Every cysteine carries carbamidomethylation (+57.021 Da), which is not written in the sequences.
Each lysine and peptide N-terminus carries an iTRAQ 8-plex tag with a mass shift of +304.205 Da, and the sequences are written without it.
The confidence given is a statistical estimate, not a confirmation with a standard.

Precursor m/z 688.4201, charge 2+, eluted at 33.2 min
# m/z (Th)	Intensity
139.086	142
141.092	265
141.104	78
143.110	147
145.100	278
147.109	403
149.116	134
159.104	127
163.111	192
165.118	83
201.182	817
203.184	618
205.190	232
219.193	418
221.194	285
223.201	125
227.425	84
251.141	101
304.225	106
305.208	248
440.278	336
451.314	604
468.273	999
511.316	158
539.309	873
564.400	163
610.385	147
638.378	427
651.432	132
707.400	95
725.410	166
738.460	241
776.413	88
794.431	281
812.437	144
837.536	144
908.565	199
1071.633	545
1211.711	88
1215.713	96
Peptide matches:
* YAVSSIK	confident
Elemental formula: C49[13C]14H106N14[15N]2O17 | Precursor mass error: -5.5 ppm | Share of listed intensity explained: 50% | Bonds covered: 6 of 6 | Protein match: Hepatocyte growth factor-regulated tyrosine kinase substrate (HGS, A0A8C2S6L2) | Residues: 44-50 | Species: Capra hircus
Ion assignments: 305.208 = tag ion, 440.278 = a1+, 451.314 = y1+, 468.273 = b1+, 511.316 = a2+, 539.309 = b2+, 564.400 = y2+, 610.385 = a3+, 638.378 = b3+, 651.432 = y3+, 707.400 = b4-H2O+, 725.410 = b4+, 738.460 = y4+, 794.431 = b5-H2O+, 812.437 = b5+, 837.536 = y5+, 908.565 = y6+

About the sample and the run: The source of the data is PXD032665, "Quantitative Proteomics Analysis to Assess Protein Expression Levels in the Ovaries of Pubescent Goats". Sample source (organism): Capra hircus. Proteolysis was carried out with trypsin. Acquired on Q Exactive HF.